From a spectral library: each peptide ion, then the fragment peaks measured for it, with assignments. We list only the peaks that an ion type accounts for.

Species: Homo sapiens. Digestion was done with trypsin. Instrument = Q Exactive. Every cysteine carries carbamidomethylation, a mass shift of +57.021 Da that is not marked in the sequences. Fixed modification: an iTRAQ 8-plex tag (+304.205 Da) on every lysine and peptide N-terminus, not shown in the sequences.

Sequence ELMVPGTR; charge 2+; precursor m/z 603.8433
m/z 175.119: 980 y1
m/z 315.173: 299 y3-H2O
m/z 413.215: 1000 y4-NH3
m/z 430.241: 950 y4
m/z 434.253: 925 b1
m/z 529.307: 275 y5
m/z 547.339: 640 b2
m/z 660.349: 401 y6
m/z 678.377: 668 b3
m/z 773.436: 752 y7
m/z 777.452: 306 b4
ID confidence: almost certain, 98%